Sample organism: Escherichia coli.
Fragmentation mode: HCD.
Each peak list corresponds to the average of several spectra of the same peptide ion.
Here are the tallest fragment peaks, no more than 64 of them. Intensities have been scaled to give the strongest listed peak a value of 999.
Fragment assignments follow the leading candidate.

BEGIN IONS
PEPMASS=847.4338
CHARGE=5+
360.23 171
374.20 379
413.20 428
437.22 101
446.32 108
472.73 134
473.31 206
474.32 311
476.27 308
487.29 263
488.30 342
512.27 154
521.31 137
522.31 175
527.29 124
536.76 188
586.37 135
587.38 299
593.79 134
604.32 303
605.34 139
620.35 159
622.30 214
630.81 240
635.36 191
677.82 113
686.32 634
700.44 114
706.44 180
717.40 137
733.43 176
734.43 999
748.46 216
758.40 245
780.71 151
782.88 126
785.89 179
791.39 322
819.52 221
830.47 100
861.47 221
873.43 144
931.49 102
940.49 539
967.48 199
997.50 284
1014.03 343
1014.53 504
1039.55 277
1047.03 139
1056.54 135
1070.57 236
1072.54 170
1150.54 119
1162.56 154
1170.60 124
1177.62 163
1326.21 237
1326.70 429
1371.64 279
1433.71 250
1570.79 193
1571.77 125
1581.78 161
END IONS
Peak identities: 476.27 -> y(4)+ | 604.32 -> y(5)+ +Q | 717.40 -> y(6)+ +L | 861.47 -> y(8)+ +GS | 1162.56 -> y(11)+ +GED | 1433.71 -> y(14)+ +GTL | 1570.79 -> y(15)+ +H | 785.89 -> y(15)++ | 1014.03 -> y(19)++ | 1070.57 -> y(20)++ +I | 1326.21 -> y(25)++ | 758.40 -> b(6)+ | 873.43 -> b(7)+ +D | 437.22 -> b(7)++ | 472.73 -> b(8)++ +A | 1072.54 -> b(9)+ +Q | 536.76 -> b(9)++ | 940.49 -> b(17)++ | 1177.62 -> b(21)++ | 677.82 -> b(12)-H2O++ | 782.88 -> b(14)-H2O++ | 931.49 -> b(17)-H2O++ | 360.23 -> VIF internal | 413.20 -> PTVD internal | 512.27 -> PTVDV internal | 605.34 -> y(5)+ iso1 | 1014.53 -> y(19)++ iso1 | 1326.70 -> y(25)++ iso1
Likeliest peptide: HEHQLIDAQN(deam)GQPLPTVDVIFPIVHGTLGEDGSLQGMLR
Assignment confidence: 0.90
Formula: C186H294N52O59S; Calculated mass: 4232.1324 Da; Bonds covered: 16 of 38; Protein match: D-alanine--D-alanine ligase A (ddlA, P0A6J8); Protein positions: 83-121; Species: Escherichia coli